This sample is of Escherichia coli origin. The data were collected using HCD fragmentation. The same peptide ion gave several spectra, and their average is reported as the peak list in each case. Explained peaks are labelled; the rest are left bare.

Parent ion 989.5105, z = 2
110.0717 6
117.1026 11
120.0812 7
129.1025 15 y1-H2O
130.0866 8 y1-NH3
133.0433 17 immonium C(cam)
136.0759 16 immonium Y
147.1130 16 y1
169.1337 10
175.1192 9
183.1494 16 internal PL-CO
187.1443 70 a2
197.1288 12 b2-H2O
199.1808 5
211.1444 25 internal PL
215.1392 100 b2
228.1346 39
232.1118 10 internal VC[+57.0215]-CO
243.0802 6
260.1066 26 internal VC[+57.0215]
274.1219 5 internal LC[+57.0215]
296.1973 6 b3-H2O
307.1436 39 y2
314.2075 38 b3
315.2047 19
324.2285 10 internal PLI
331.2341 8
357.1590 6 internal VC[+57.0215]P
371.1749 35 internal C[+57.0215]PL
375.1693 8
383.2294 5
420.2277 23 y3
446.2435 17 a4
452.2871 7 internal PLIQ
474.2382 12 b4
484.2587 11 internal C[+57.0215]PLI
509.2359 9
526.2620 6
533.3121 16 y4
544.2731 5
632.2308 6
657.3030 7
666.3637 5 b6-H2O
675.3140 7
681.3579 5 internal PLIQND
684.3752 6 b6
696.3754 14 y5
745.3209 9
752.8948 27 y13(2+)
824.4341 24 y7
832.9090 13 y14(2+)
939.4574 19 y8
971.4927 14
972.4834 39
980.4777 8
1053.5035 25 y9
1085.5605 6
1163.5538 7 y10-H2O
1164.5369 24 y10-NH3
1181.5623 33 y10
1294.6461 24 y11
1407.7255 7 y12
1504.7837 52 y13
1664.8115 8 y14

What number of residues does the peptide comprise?
Length: 17 residues.

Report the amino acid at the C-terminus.
Lysine, K.

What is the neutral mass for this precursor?
Multiplying (m/z − 1.00728) by 2 gives a neutral mass of 1977.006 Da.

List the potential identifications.
- TIVC[+57.0215]PLIQNDGAYLLC[+57.0215]K, probability 99%